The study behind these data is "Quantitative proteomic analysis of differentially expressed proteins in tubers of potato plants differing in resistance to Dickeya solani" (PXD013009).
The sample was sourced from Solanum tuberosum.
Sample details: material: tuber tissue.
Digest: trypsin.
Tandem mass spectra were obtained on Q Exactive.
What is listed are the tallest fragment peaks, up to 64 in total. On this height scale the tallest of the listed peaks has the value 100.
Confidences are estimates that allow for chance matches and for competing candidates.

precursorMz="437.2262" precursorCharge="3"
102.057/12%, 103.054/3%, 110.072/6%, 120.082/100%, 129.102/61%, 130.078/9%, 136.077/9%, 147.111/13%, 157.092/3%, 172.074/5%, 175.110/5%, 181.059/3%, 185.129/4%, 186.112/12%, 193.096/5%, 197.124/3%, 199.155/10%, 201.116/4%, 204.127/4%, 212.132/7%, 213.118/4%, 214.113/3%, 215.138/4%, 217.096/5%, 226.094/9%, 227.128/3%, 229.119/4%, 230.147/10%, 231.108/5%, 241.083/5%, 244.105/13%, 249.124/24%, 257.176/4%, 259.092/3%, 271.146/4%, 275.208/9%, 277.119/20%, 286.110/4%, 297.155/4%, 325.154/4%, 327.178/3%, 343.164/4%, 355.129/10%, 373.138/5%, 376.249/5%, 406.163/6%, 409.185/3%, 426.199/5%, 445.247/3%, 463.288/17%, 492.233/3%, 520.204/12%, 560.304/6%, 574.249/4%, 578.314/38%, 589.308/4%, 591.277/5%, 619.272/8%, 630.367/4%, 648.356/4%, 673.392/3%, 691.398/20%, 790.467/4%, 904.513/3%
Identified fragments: 147.111 y1, 275.208 y2, 463.288 y4, 578.314 y5, 691.398 y6, 790.467 y7, 904.513 y8, 277.119 b2, 406.163 b3, 520.204 b4, 619.272 b5, 129.102 y1-H2O, 560.304 y5-H2O, 673.392 y6-H2O, 249.124 a2, 591.277 a5, 229.119 internal-LD, 241.083 internal-EE-H2O, 259.092 internal-EE, 325.154 internal-ENV-H2O, 343.164 internal-ENV, 373.138 internal-EEN, 102.057 Imm-E, 120.082 Imm-F
Proposed sequence: FEENVLDSTKK
Est. probability: 0.99
Modified residues: none; Calculated monoisotopic mass: 1308.6561 Da; Precursor mass error: +0.5 ppm; Matched intensity: 65%; Measured neutral mass: 1308.657 Da; Order taken from the database: F1-E2, S8-T9